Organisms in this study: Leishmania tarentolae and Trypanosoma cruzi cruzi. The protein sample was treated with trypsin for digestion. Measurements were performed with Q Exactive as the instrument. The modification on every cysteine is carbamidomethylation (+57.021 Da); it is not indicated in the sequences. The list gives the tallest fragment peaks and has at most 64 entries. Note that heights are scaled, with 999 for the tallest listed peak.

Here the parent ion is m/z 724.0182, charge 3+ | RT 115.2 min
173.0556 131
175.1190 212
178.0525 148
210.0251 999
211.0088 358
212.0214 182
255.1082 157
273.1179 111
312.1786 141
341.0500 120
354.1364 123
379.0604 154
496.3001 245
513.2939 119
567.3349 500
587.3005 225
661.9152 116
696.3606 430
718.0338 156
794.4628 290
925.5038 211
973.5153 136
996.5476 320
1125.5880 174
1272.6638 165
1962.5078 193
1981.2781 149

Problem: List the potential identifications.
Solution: GDGAANQGQVFEAMNIAAIHR (confidence 0.99)

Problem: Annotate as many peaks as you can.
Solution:
- b2, 173.0556
- y1, 175.1190
- y2, 312.1786
- b5-18, 354.1364
- y4, 496.3001
- y5, 567.3349
- y7, 794.4628
- y8, 925.5038
- y9, 996.5476
- y10, 1125.5880
- y11, 1272.6638

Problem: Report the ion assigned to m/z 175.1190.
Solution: m/z 175.1190 is assigned as y1, that is, the last residue (R), charge 1+.

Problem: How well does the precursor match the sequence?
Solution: -2.7 ppm, based on a calculated m/z of 724.0201.